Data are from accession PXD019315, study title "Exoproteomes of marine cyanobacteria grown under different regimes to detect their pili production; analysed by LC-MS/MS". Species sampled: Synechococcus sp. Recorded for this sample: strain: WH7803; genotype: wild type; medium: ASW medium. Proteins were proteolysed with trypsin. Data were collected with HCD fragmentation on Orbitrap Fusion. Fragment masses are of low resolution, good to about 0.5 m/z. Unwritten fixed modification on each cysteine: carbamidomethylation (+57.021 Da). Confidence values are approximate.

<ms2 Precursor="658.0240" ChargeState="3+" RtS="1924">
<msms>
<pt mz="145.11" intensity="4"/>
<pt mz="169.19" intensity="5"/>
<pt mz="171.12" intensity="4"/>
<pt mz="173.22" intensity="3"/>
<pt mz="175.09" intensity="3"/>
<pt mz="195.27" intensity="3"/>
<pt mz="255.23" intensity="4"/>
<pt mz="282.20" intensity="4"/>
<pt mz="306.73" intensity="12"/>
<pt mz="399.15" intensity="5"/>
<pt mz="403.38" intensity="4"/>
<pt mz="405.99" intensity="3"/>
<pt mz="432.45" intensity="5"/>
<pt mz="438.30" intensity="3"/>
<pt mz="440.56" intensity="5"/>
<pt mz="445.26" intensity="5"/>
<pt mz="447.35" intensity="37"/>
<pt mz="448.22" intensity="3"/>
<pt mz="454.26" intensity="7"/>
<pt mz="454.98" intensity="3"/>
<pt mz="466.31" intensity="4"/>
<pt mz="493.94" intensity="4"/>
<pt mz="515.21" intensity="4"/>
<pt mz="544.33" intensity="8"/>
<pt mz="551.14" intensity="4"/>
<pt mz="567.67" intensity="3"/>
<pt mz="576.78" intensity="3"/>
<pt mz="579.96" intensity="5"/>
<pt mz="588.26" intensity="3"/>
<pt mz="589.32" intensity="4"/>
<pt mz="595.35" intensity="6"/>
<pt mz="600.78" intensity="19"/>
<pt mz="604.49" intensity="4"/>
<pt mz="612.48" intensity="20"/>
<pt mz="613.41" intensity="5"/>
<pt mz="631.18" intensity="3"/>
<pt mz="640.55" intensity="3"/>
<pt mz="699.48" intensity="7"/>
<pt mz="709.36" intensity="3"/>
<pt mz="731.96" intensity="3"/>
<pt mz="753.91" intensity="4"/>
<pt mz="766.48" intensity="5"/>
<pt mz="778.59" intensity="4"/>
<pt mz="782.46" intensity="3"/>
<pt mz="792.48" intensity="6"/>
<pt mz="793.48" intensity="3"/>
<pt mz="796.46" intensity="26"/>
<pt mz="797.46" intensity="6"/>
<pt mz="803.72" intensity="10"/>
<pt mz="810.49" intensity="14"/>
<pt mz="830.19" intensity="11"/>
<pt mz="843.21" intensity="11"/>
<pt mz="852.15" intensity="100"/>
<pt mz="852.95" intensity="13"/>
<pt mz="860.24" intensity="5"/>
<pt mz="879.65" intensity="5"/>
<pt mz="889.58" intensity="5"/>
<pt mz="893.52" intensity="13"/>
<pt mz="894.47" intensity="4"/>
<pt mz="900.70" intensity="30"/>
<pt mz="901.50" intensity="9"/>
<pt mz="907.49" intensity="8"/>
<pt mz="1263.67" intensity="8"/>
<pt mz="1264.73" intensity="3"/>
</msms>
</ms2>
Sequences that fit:
1. ATPPVSRPTATPPSPATAPR - 99%
Mass error: -1.8 ppm
Cleavages seen: 11 of 19
Precursor neutral mass: 1971.050 Da
Residues the ladder does not order: A1-T2, S6-R7, P8-T9, A10-T11, P15-P19
Fragment matches:
145.11	a2
173.22	b2
175.09	y1
255.23	y2-NH3
306.73	y6++
447.35	y9++
454.26	b9++
466.31	b5
595.35	y6-NH3
600.78	y18+++
612.48	y6
613.41	y6 iso1
699.48	y7
709.36	b7
753.91	y15++
796.46	y8
797.46	y8 iso1
803.72	y16++
843.21	y17-H2O++
852.15	y17++
889.58	b9-H2O
893.52	y9
894.47	y9 iso1
900.70	y18++
907.49	b9
1263.67	y13
1264.73	y13 iso1